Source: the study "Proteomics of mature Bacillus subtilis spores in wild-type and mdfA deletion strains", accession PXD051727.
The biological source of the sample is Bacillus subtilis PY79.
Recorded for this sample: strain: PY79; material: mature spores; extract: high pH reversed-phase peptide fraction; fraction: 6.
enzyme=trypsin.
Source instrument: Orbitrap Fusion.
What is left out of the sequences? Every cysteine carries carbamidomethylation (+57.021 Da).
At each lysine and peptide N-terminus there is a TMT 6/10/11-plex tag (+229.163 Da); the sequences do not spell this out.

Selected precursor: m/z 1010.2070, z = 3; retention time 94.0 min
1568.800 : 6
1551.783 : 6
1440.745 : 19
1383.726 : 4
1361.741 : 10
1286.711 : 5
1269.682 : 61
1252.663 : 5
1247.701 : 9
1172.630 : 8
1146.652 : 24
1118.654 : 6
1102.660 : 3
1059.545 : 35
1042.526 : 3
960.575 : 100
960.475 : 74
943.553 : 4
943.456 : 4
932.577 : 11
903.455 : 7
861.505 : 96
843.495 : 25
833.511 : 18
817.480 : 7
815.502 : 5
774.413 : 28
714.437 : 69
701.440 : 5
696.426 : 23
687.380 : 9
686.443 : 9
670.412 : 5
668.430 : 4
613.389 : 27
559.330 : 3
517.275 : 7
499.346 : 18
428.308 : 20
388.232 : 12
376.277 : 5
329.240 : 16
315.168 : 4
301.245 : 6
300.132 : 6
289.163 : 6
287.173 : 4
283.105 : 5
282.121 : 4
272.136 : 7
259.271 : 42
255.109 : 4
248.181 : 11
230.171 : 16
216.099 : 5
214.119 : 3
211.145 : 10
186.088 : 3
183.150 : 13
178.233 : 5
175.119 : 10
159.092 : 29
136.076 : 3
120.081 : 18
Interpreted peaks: 120.081 -> immonium F | 159.092 -> immonium W | 175.119 -> y1 | 183.150 -> int. PL-CO | 186.088 -> int. AN | 211.145 -> int. PL | 214.119 -> int. VN | 216.099 -> int. NT | 230.171 -> cleaved tag | 272.136 -> y2-NH3 | 289.163 -> y2 | 300.132 -> int. QGN | 301.245 -> a1 | 315.168 -> int. TGGV | 329.240 -> b1 | 388.232 -> y3 | 428.308 -> b2 | 499.346 -> b3 | 517.275 -> y4 | 613.389 -> b4 | 686.443 -> a5 | 687.380 -> y6 | 696.426 -> b5-H2O | 714.437 -> b5 | 774.413 -> y7 | 833.511 -> a6 | 843.495 -> b6-H2O | 861.505 -> b6 | 903.455 -> y8 | 932.577 -> a7 | 943.456 -> y9-NH3 | 943.553 -> b7-NH3 | 960.475 -> y9 | 960.575 -> b7 | 1042.526 -> y10-NH3 | 1059.545 -> y10 | 1118.654 -> a8 | 1146.652 -> b8 | 1172.630 -> y11 | 1247.701 -> b9 | 1252.663 -> y12-NH3 | 1269.682 -> y12 | 1286.711 -> b10-H2O | 1361.741 -> b11 | 1383.726 -> y13 | 1440.745 -> y14 | 1551.783 -> y15-NH3 | 1568.800 -> y15
First choice: VVANTFVWTGGVQGNPLVGESGLEVNR - confident
Calculated monoisotopic mass: 3027.5981 Da; Explained intensity: 89%; Cleavages seen: 24 of 26; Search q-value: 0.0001; Organism: Bacillus subtilis